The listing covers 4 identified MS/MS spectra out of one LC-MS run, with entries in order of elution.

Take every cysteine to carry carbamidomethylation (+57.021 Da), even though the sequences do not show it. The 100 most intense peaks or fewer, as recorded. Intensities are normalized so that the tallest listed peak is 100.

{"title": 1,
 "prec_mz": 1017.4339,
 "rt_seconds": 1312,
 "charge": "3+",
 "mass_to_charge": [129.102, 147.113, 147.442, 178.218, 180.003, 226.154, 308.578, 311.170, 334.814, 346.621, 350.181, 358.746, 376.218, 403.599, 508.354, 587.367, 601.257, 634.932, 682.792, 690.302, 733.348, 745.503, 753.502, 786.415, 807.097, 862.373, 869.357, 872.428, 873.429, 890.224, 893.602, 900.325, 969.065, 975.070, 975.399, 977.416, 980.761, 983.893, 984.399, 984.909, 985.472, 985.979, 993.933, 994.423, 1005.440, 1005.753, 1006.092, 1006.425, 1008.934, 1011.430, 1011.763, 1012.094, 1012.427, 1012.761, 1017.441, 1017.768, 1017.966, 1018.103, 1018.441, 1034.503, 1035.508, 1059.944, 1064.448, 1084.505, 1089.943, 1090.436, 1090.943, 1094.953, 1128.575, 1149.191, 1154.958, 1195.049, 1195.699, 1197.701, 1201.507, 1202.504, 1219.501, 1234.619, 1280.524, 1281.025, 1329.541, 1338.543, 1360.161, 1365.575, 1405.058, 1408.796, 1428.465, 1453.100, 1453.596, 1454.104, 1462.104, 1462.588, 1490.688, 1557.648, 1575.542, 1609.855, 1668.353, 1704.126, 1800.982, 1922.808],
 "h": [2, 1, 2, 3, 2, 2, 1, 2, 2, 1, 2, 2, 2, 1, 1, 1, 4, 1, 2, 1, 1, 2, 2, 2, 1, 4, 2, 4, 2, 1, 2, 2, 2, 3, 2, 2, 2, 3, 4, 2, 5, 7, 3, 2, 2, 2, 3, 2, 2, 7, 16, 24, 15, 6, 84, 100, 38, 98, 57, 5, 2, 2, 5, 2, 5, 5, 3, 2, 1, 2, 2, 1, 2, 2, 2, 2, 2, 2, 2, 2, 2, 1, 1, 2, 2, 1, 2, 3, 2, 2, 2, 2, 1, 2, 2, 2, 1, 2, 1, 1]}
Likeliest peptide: KPENQQFPDTENEEYHSDEQNDTQK, firm, 99%
Matched peaks: prec-17^3 M+1 (1012.09) | prec-17^3 (1011.76) | prec-17^3 M+2 (1012.43) | prec-18^3 (1011.43) | prec-17^3 M+3 (1012.76) | y_18^2 M+1 (1090.44) | y_9 (1064.45) | y_18^2 (1089.94) | y_16^2 M+1 (984.40) | b_7 (872.43) | y_10^2 (601.26) | y_24-17^2 (1453.10) | y_18^2 M+2 (1090.94) | b_16^2 (993.93) | y_16^2 (983.89) | y_10 (1201.51) | y_10 M+1 (1202.50) | y_11^2 (682.79) | b_7 M+1 (873.43) | b_21^2 M+1 (1281.03) | y_1-18 (129.10) | y_8 (977.42) | b_2 (226.15) | y_16^2 M+2 (984.91) | y_3 (376.22) | b_18^2 (1094.95) | y_24-17^2 M+1 (1453.60) | b_9 (1084.51) | y_24-17^2 M+2 (1454.10) | y_19-17^2 (1154.96) | b_22-17^2 (1329.54) | b_21^2 (1280.52) | y_1 (147.11) | y_6 (733.35)

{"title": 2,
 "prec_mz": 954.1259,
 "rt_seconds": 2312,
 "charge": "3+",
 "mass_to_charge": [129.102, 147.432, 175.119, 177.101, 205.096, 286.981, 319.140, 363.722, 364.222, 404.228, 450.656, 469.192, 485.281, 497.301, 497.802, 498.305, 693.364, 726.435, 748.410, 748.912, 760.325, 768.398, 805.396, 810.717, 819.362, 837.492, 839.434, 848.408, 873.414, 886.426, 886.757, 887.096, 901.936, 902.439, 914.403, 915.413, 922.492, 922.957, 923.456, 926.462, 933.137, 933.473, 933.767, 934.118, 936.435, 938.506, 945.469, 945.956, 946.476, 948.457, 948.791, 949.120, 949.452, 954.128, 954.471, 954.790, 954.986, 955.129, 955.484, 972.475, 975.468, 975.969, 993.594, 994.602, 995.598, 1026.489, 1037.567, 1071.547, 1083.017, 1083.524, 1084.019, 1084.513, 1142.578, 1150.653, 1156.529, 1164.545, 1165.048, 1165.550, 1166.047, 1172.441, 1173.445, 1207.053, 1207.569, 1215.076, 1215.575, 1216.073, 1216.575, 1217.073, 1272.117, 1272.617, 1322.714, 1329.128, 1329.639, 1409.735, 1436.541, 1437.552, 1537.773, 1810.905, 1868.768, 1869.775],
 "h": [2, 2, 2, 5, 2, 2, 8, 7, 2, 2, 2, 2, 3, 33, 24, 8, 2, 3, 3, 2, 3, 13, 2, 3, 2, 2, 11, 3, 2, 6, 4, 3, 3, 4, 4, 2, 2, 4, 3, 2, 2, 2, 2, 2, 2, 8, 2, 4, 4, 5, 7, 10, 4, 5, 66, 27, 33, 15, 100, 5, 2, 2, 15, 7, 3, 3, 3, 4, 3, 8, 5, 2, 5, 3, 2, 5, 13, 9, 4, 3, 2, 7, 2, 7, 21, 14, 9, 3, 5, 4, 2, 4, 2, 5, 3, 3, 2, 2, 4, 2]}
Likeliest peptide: GFNITYNTFGHNECPDPGIPINARR, good, 90%
Matched peaks: y_9^2 (497.30) | y_9^2 M+1 (497.80) | y_9 (993.59) | y_20^2 M+1 (1165.05) | y_20^2 M+2 (1165.55) | y_19^2 M+1 (1083.52) | y_9^2 M+2 (498.31) | b_3 (319.14) | y_21^2 (1215.08) | y_6^2 (363.72) | y_9 M+1 (994.60) | y_19^2 M+2 (1084.02) | y_20^2 (1164.55) | a_2 (177.10) | prec^3 (954.13) | y_20^2 M+3 (1166.05) | y_16^2 M+1 (902.44) | y_19^2 (1083.02) | y_9 M+2 (995.60) | y_16^2 (901.94) | y_6 (726.44) | y_17^2 M+1 (975.97) | y_1 (175.12) | b_2 (205.10) | y_6^2 M+1 (364.22) | y_17^2 (975.47) | y_19^2 M+3 (1084.51)

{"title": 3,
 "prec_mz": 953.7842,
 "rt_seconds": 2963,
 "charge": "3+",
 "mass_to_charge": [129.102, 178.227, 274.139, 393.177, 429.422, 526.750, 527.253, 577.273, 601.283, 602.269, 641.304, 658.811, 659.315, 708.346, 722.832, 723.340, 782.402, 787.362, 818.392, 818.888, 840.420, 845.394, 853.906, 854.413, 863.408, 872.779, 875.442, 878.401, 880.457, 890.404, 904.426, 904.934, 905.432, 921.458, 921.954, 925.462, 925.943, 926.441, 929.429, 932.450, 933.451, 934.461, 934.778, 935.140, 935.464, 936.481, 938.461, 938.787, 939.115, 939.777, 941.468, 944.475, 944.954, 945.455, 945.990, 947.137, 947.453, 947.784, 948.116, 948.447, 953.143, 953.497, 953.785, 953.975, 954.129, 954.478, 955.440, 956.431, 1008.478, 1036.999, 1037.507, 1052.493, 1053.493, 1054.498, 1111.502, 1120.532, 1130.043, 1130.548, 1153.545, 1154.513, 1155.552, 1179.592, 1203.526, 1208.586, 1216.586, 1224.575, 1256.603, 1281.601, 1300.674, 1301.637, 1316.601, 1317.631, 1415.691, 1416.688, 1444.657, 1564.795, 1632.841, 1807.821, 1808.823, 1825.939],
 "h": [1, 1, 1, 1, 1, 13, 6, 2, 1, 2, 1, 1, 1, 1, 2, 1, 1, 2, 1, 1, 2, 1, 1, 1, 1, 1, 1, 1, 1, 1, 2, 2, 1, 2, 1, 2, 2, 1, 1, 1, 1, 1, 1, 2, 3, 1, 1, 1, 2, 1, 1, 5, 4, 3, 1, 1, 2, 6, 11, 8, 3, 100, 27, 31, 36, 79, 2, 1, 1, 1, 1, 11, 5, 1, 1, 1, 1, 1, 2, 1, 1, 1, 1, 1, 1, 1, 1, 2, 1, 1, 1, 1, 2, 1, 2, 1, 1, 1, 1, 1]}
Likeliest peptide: KDVEEWGPFDLVYGATPPLGHTCDR, firm, 99%
Matched peaks: prec^3 (953.79) | y_9^2 (526.75) | prec-18^3 M+1 (948.12) | y_9 (1052.49) | prec-18^3 M+2 (948.45) | prec-18^3 (947.78) | y_9^2 M+1 (527.25) | y_9 M+1 (1053.49) | b_12 (1415.69) | b_16^2 (904.43) | y_10 (1153.55) | y_12 (1281.60) | y_13 (1444.66) | b_10^2 (602.27) | b_16^2 M+1 (904.93) | b_6 (787.36) | y_13^2 (722.83) | y_10^2 (577.27) | y_8 (955.44) | y_20^2 M+1 (1130.55) | b_15^2 (853.91) | b_5 (601.28) | b_12^2 (708.35) | b_14^2 (818.39) | y_20^2 (1130.04) | y_19^2 (1037.00) | y_9 M+2 (1054.50) | y_19^2 M+1 (1037.51) | b_11^2 (658.81) | y_13^2 M+1 (723.34) | b_15^2 M+1 (854.41) | b_14^2 M+1 (818.89) | b_16^2 M+2 (905.43) | y_11 (1224.58) | b_11^2 M+1 (659.32) | y_12^2 (641.30) | b_11 (1316.60) | y_18^2 (1008.48) | b_10 (1203.53) | b_12 M+1 (1416.69) | b_15-17^2 (845.39) | int YGAT (393.18)

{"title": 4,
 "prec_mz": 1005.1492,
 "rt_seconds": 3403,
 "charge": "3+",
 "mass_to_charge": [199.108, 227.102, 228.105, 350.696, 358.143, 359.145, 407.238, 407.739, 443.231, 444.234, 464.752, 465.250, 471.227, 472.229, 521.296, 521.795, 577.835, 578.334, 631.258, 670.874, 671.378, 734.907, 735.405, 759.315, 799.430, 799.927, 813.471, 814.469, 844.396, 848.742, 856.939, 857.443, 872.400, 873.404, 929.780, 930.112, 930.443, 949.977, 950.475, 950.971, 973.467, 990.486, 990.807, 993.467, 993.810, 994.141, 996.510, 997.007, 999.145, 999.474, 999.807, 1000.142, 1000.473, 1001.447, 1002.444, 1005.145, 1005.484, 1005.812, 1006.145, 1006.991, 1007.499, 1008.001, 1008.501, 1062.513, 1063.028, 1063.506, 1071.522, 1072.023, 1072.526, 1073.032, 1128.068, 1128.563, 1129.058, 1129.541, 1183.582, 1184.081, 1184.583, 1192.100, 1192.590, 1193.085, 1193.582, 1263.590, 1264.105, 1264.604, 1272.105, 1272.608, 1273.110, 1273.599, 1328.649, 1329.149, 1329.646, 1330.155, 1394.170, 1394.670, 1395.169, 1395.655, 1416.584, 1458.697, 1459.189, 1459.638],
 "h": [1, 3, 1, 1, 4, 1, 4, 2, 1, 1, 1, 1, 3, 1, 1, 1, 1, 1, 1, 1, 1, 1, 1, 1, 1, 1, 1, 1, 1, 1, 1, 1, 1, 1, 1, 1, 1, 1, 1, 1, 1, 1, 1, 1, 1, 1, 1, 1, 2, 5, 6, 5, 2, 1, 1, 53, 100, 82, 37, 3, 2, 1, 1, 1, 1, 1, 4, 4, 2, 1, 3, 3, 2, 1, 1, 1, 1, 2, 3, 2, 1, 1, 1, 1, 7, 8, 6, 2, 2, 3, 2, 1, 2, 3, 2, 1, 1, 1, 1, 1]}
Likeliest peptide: PEMICQLENWDEQWILDLPRTGNR, firm, 99%
Matched peaks: prec^3 M+1 (1005.48) | prec^3 M+2 (1005.81) | prec^3 (1005.15) | prec^3 M+3 (1006.15) | y_20^2 M+1 (1272.61) | y_20^2 (1272.11) | prec-17^3 M+1 (999.81) | y_20^2 M+2 (1273.11) | prec-17^3 M+2 (1000.14) | prec-17^3 (999.47) | y_7^2 (407.24) | y_17^2 M+1 (1072.02) | y_17^2 (1071.52) | b_3 (358.14) | b_2 (227.10) | y_21^2 M+1 (1329.15) | y_16^2 (1006.99) | y_18^2 M+1 (1128.56) | y_22^2 M+1 (1394.67) | y_18^2 (1128.07) | b_4 (471.23) | y_16^2 M+1 (1007.50) | y_22^2 M+2 (1395.17) | y_22^2 (1394.17) | y_19^2 (1192.10) | y_21^2 M+2 (1329.65) | y_17^2 M+2 (1072.53) | y_21^2 (1328.65) | y_7^2 M+1 (407.74) | prec-17^3 M+3 (1000.47) | prec-18^3 (999.15) | y_18^2 M+2 (1129.06) | y_16^2 M+2 (1008.00) | y_15^2 M+1 (950.48) | a_4 (443.23) | y_15^2 (949.98) | y_14^2 (856.94) | b_7 (872.40) | y_9^2 (521.30) | y_13^2 (799.43) | b_6 (759.32) | y_14^2 M+1 (857.44) | y_7 (813.47) | b_5 (631.26) | y_13^2 M+1 (799.93) | b_8 (1001.45) | y_6^2 (350.70) | y_22^3 M+1 (930.11) | a_2 (199.11) | b_3 M+1 (359.15) | y_8^2 (464.75) | y_19-17^2 (1183.58) | y_19-17^2 M+1 (1184.08) | y_23^2 M+1 (1459.19) | y_21^2 M+3 (1330.16) | y_9^2 M+1 (521.80) | y_22^3 M+2 (930.44) | y_22^3 (929.78) | b_4 M+1 (472.23) | y_15^2 M+2 (950.97) | y_11^2 M+1 (671.38) | y_20-17^2 (1263.59) | b_7 M+1 (873.40) | y_10^2 (577.84) | y_17^2 M+3 (1073.03) | y_8^2 M+1 (465.25) | y_11^2 (670.87) | b_8 M+1 (1002.44) | y_12^2 (734.91) | y_10^2 M+1 (578.33) | y_16^2 M+3 (1008.50) | y_17-18^2 (1062.51) | y_7 M+1 (814.47) | b_11 (1416.58) | a_4 M+1 (444.23) | y_12^2 M+1 (735.41) | y_19-17^2 M+2 (1184.58) | y_23^2 (1458.70) | b_2 M+1 (228.11)

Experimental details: Sample details: run type: standard. The fragmentation method was HCD. These are synthetic peptides, not a digest.